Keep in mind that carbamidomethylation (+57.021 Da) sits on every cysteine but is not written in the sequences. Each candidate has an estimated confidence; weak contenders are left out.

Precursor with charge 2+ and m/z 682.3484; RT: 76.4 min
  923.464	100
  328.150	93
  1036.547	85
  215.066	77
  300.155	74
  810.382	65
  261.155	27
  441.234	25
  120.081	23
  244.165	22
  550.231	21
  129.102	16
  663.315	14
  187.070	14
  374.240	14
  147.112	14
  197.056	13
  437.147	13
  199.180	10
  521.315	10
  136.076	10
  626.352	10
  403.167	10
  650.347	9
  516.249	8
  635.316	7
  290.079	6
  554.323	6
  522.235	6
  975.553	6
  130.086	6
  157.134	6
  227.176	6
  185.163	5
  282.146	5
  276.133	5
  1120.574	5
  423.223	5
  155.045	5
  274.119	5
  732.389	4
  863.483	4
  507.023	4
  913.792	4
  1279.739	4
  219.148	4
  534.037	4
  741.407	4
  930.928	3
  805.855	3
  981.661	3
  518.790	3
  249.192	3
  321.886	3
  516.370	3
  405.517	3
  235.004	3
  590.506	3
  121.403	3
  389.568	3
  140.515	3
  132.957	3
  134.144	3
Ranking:
1. [Acetyl]-DGIILCEFINK, probability 0.99
PTMs: acetylation on the N-terminus
Chemical formula: C61H98N14O19S
Source protein: Calponin-1 (CNN1, P51911)
Position in protein: 56-66
Order taken from the database: D1-G2, E7-F8
Annotated peaks:
147.112: y1 +K
261.155: y2 +N
374.240: y3 +I
650.347: y5 +EF
810.382: y6 +C
923.464: y7 +L
1036.547: y8 +I
215.066: b2 +[Acetyl]-DG
328.150: b3 +I
441.234: b4 +I
554.323: b5 +L
129.102: y1-H2O
130.086: y1-NH3
197.056: b2-H2O
423.223: b4-H2O
187.070: a2
300.155: a3
199.180: II-CO internal
227.176: II internal
274.119: LC internal
290.079: CE internal
403.167: LCE internal
437.147: CEF internal
516.249: ILCE internal
550.231: LCEF internal
120.081: immonium F

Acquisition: The material is from Homo sapiens. Proteins were subjected to digestion with trypsin. The peptide ions were fragmented by HCD.